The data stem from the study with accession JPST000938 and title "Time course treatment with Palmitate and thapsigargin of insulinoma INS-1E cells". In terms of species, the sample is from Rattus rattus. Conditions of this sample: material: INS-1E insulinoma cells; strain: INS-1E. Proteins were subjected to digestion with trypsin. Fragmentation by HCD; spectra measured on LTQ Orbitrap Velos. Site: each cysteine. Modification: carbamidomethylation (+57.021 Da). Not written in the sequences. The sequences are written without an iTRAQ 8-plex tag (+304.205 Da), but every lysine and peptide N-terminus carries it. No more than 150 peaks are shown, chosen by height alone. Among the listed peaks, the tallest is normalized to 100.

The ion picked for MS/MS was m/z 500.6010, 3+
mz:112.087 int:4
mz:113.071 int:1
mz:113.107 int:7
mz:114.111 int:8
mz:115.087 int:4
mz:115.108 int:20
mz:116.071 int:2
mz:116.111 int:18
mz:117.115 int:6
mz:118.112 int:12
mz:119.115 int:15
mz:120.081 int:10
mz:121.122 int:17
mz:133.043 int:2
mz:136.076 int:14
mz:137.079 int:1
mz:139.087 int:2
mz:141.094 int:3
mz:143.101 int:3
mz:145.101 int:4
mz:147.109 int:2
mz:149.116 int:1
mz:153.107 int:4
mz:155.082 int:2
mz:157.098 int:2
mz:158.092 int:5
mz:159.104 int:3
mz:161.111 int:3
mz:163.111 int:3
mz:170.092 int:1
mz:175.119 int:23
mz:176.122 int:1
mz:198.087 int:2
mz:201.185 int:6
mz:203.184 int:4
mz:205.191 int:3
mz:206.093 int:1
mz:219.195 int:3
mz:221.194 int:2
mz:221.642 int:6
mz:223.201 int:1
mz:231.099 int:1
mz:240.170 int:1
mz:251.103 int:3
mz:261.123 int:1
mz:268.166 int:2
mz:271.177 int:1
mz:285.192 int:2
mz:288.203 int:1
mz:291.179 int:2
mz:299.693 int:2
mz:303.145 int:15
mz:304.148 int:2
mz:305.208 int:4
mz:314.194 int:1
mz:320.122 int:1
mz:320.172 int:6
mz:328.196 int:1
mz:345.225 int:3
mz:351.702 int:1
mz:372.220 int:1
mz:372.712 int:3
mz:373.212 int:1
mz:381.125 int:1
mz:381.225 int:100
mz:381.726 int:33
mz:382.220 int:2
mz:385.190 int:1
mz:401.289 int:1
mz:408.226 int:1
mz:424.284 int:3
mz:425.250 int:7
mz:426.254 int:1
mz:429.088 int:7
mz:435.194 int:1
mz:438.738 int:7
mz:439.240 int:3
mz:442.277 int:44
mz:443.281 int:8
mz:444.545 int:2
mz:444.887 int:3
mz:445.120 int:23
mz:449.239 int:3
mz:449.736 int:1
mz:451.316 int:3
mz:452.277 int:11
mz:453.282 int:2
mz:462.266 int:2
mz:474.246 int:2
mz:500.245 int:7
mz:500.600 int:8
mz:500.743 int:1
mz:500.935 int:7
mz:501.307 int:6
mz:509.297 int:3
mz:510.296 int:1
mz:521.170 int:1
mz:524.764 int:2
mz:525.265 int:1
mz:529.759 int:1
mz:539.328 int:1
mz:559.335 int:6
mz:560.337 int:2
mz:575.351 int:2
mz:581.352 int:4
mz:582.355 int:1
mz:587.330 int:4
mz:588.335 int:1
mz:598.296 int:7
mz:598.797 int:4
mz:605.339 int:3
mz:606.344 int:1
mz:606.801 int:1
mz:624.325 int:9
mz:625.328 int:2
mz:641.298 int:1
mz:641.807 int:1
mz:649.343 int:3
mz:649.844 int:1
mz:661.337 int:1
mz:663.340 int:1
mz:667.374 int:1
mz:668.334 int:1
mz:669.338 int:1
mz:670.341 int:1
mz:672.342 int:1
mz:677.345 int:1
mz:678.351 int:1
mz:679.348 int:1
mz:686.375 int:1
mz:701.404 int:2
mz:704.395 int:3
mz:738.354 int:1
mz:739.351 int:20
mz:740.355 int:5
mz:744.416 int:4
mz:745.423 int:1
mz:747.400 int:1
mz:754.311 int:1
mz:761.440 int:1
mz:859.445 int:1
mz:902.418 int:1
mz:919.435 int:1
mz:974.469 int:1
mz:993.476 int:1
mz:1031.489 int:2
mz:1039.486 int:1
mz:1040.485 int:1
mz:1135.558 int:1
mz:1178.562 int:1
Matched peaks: y1 = 175.119 | y2 = 288.203 | y3 = 345.225 | y4 = 442.277 | y4^2 = 221.642 | y5^2 = 299.693 | y6 = 761.440 | y6^2 = 381.225 | y7^2 = 438.738 | y9^2 = 524.764 | b1 = 452.277 | b2 = 509.297 | b3 = 624.325 | b4 = 739.351 | b5 = 902.418 | b6^2 = 529.759 | b8^2 = 606.801 | b9^2 = 663.340 | y1-NH3 = 158.092 | y2-NH3 = 271.177 | y3-NH3 = 328.196 | y4-NH3 = 425.250 | y5-NH3 = 581.352 | y5-NH3^2 = 291.179 | y6-NH3 = 744.416 | y6-NH3^2 = 372.712 | y7-NH3 = 859.445 | y8-NH3 = 974.469 | y9-NH3 = 1031.489 | a1 = 424.284 | parent^3 = 500.600 | internal-PG = 155.082 | internal-PGL = 268.166 | internal-YR = 320.172 | internal-DYR = 435.194 | internal-YRPG = 474.246 | imm. R-NH3 = 112.087 | imm. Y = 136.076 | whole tag = 305.208 | tag reporter = 113.107 | tag reporter = 114.111 | tag reporter = 115.108 | tag reporter = 116.111 | tag reporter = 117.115 | tag reporter = 118.112 | tag reporter = 119.115 | tag reporter = 121.122 | imm. Y isotope = 137.079 | y1 isotope = 176.122 | y6-NH3^2 isotope = 373.212 | y6^2 isotope = 381.726 | y4-NH3 isotope = 426.254 | y7^2 isotope = 439.240 | y4 isotope = 443.281 | b1 isotope = 453.282 | parent^3 isotope = 500.935 | b2 isotope = 510.296 | y9^2 isotope = 525.265 | y5-NH3 isotope = 582.355 | b3 isotope = 625.328 | b4 isotope = 740.355 | y6-NH3 isotope = 745.423
Putative peptide: FGDDYRPGLR (99%)
PTMs: only the fixed ones; Chemical formula: C60[13C]7H102N19[15N]O19; Calculated mass: 1498.7835 Da; Precursor mass error: -1.6 ppm; Intensity explained: 68%; Bond coverage: 9 of 9; Protein match: Heparan sulfate 2-O-sulfotransferase 1 (Hs2st1, G3V7N0); Position in protein: 179-188